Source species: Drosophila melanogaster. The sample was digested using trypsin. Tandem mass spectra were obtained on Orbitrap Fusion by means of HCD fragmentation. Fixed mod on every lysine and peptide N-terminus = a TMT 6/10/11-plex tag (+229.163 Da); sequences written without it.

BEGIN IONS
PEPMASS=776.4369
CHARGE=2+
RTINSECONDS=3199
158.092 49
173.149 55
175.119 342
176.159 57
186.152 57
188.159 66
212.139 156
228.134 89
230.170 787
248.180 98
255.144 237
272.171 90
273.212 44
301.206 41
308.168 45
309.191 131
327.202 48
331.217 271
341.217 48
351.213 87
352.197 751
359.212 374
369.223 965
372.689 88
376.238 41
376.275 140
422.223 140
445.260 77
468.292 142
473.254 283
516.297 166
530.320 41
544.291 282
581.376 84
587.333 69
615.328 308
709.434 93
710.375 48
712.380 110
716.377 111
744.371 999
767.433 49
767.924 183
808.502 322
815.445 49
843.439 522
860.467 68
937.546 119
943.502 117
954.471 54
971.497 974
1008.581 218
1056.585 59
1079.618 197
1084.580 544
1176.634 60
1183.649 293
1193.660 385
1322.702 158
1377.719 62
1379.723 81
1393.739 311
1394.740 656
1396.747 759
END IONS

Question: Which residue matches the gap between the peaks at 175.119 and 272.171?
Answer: The spacing of 97.052 matches proline (P), whose residue mass is 97.053.

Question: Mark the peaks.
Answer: y1 (175.119), y2 (272.171), y3 (369.223), y4 (468.292), y5 (581.376), y6 (709.434), y7 (808.502), y8 (937.546), y9 (1008.581), y10 (1079.618), y11 (1193.660), b1 (359.212), b2 (473.254), b3 (544.291), b4 (615.328), b5 (744.371), b6 (843.439), b7 (971.497), b8 (1084.580), b9 (1183.649), y1-NH3 (158.092), y2-NH3 (255.144), y3-H2O (351.213), y3-NH3 (352.197), y11-NH3 (1176.634), b7-NH3 (954.471), a1 (331.217), a2 (445.260), a3 (516.297), a4 (587.333), a5 (716.377), a6 (815.445), a7 (943.502), a8 (1056.585), precursor-H2O++ (767.433), precursor-NH3++ (767.924), internal VQ (228.134), internal VQL (341.217), intact tag (230.170)

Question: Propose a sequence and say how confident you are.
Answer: ENAAEVQLVPPR (prob. 0.99)